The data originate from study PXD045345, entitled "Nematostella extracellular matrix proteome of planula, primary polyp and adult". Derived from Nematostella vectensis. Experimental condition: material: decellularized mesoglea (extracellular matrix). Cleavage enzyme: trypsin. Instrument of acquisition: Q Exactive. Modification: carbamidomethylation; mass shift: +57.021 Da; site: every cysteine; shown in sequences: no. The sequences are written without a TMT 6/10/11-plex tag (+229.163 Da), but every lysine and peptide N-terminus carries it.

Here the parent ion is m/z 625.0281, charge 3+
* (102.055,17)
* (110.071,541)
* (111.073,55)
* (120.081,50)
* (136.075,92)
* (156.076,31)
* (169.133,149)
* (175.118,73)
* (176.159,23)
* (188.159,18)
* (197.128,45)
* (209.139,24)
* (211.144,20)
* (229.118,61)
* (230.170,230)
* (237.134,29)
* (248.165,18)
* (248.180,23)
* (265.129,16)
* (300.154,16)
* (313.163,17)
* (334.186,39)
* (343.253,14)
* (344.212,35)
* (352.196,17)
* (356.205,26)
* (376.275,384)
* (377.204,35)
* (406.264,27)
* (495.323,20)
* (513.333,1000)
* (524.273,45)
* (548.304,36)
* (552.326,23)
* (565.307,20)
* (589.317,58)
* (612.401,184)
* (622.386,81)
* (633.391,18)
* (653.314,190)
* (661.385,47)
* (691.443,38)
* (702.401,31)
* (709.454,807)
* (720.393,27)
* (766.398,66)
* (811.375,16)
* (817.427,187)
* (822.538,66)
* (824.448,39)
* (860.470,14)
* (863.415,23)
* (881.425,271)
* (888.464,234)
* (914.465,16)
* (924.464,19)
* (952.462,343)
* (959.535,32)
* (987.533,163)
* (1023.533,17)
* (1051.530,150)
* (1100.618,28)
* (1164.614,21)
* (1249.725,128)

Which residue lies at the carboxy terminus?
Lysine, K.

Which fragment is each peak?
y2+ (513.33), y4+ (709.45), imm H (110.07), y1+ (376.28), b6+ (952.46), b5+ (881.43), b6-CH4SO+ (888.46), whole tag (230.17), b3+ (653.31), b5-CH4SO+ (817.43), y3+ (612.40), b7-CH4SO+ (987.53), b7+ (1051.53), int. PV-CO (169.13), y5+ (822.54), b4+ (766.40), int. LD (229.12), b3-CH4SO+ (589.32), imm H 13C (111.07), imm F (120.08), b2+ (524.27), int. PV (197.13), int. PVH (334.19), y4-H2O+ (691.44), b1+ (377.20), b4-CH4SO+ (702.40), int. VH (237.13), b8-CH4SO+ (1100.62), int. VH-CO (209.14), b5-H2O+ (863.42), b8+ (1164.61), int. IP (211.14), y2-H2O+ (495.32), a6+ (924.46), imm E (102.06), a7+ (1023.53), int. LDA (300.15)

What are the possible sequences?
#1 M[+15.9949]FELDAVIPVHK - 99%

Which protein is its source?
C2 domain-containing protein (NEMVEDRAFT_v1g98802, A7RZG6), residues 1412 to 1423.

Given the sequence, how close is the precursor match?
The calculated m/z is 625.0268, so the error is +2.1 ppm.

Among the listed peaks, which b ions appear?
b1, b2, b3, b4, b5, b6, b7 and b8.

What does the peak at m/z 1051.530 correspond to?
m/z 1051.530 is labelled b7+, which refers to the first 7 residues (MFELDAV), charge 1+.